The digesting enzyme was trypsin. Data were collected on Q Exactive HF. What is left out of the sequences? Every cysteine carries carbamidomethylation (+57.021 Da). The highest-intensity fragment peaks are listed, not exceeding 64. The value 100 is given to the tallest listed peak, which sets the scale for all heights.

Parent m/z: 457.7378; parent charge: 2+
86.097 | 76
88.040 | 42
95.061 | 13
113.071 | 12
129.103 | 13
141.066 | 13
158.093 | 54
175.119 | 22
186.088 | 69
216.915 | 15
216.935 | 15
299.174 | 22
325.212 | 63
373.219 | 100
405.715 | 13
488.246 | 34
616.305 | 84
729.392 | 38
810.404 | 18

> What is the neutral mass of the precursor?
A neutral mass of 913.461 Da follows from (m/z − 1.00728) × 2.

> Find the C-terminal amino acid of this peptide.
Arginine, symbol R.

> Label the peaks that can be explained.
175.119: y1 +R
373.219: y3 +PT
488.246: y4 +D
616.305: y5 +Q
729.392: y6 +I
186.088: b2 +NA
299.174: b3 +I
158.093: a2
86.097: imm. L/I
88.040: imm. D

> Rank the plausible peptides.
{"NAIQDPTR": "99%"}

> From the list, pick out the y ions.
y1, y3, y4, y5 and y6.

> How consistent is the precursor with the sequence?
The computed m/z is 457.7381; the error is therefore -0.8 ppm.

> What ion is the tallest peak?
The signal at m/z 373.219 corresponds to y3, namely the last 3 residues (PTR), charge 1+.

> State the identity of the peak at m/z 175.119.
Ion: y1. m/z: 175.119. Corresponds to the last residue (R), charge 1+.